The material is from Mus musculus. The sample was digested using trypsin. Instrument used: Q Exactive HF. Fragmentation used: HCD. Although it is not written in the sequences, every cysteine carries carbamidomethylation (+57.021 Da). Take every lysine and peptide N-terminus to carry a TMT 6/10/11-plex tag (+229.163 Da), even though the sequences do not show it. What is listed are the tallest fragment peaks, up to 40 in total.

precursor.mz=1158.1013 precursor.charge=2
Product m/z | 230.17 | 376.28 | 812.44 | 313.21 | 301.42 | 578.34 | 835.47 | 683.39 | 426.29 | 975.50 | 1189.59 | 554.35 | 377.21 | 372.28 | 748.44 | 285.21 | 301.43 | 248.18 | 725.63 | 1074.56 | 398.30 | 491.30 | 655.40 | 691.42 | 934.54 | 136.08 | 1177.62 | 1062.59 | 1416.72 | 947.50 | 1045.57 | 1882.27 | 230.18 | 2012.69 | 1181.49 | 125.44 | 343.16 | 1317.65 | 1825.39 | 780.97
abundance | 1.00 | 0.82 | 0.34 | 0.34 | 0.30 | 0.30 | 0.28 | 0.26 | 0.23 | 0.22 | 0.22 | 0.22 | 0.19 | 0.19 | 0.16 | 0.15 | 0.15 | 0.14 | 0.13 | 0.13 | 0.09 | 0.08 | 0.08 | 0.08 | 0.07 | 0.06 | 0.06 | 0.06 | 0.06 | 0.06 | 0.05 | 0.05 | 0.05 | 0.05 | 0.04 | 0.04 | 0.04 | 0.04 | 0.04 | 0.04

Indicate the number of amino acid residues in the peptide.
It contains 16 residues.

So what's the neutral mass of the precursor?
Subtract 1.00728 from the m/z and multiply the result by 2: 2314.188 Da.

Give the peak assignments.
{"y1": 376.28, "y2": 491.30, "y3": 578.34, "y4": 691.42, "y5": 748.44, "y6": 835.47, "y7": 934.54, "y8": 1062.59, "y9": 1177.62, "b1": 377.21, "y8-NH3": 1045.57, "b2-CH4SO": 426.29, "b3-CH4SO": 554.35, "b4-CH4SO": 683.39, "b5-CH4SO": 812.44, "b6-CH4SO": 975.50, "b7-CH4SO": 1074.56, "b8-CH4SO": 1189.59, "b9-CH4SO": 1317.65, "b10-CH4SO": 1416.72, "internal-VDQ": 343.16, "Y immonium": 136.08, "whole tag": 230.17}

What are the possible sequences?
  M[+15.9949]IQEEYVDQVSGLSDK [0.98]

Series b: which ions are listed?
b1.

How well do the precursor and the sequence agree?
The m/z calculates to 1158.0957, so the error is +4.8 ppm.

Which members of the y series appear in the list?
y1, y2, y3, y4, y5, y6, y7, y8 and y9.